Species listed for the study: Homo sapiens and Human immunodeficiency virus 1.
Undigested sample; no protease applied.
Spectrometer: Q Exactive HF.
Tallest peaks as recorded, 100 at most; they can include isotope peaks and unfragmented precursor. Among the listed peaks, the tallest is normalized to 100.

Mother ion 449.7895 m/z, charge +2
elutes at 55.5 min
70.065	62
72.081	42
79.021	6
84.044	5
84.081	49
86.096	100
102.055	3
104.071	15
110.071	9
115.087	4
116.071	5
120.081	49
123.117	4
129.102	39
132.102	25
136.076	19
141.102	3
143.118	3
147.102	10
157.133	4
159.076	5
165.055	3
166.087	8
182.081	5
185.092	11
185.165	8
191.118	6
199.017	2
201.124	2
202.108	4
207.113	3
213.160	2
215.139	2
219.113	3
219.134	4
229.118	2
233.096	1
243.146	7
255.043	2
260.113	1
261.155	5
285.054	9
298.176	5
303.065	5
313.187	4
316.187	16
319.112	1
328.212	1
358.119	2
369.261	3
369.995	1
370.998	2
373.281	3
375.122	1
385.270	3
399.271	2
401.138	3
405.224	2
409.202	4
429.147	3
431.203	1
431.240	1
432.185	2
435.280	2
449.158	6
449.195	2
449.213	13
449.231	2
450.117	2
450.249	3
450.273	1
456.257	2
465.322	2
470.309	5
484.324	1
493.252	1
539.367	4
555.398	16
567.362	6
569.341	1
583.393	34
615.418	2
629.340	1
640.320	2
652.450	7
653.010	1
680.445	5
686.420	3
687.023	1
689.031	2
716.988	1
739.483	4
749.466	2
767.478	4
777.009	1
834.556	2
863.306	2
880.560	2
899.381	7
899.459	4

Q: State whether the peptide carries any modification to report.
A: No, nothing to report.

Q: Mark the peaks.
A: 70.065 [P immonium], 72.081 [V immonium], 86.096 [L/I immonium], 132.102 [y1], 185.092 [internal PS], 185.165 [a2], 201.124 [y2-H2O], 213.160 [b2], 215.139 [internal TL], 219.134 [y2], 298.176 [y3-H2O], 316.187 [y3], 369.261 [b3], 470.309 [b4], 484.324 [internal IRTL], 555.398 [a5], 583.393 [b5], 652.450 [a6], 680.445 [b6], 686.420 [y6], 739.483 [a7], 749.466 [b7-H2O], 767.478 [b7]

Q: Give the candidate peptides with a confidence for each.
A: VIRTLPSL (99%)

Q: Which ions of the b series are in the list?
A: b2, b3, b4, b5, b6 and b7.